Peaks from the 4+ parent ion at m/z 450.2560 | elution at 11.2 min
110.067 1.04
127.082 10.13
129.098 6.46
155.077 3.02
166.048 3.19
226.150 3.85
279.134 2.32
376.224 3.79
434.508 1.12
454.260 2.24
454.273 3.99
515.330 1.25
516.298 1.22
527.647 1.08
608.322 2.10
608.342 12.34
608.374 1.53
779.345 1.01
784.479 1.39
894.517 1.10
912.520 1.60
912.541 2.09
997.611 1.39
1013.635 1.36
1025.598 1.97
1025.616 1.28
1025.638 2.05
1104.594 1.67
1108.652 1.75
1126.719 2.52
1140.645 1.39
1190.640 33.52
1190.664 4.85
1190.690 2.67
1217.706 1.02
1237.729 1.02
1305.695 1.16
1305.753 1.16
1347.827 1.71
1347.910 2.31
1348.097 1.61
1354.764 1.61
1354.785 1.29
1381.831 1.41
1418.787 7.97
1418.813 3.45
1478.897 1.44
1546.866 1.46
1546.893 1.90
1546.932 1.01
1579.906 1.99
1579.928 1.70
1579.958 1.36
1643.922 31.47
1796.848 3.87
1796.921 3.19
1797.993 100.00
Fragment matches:
y1+	166.048
y2+	279.134
y9+	1190.664
y10+	1305.695
y11+	1418.787
y12+	1546.866
y12+++	516.298
y13+	1643.922
b2+	155.077
b6+	608.342
y11-CH4SO+	1354.764
y13-CH4SO+	1579.928
a2+	127.082
precursor+	1797.993
internal PKLD	454.273
Peptide matches:
1. GPPKLDIRKEEKQIM(ox)	almost certain, 99%
Formula: C78H136N22O24S; Calculated monoisotopic mass: 1796.9819 Da; Precursor error: +7.2 ppm; Explained intensity: 62%; Cleavages seen: 7 of 14; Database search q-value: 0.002; Protein's organism: Homo sapiens; Neutral mass: 1796.995 Da; Order taken from the database: G1-P2, I7-Q13

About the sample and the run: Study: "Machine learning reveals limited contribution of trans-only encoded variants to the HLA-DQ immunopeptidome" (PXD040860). The specimen is from Homo sapiens. No protease digestion was performed before the peptides were measured. Acquisition was done on TripleTOF 5600.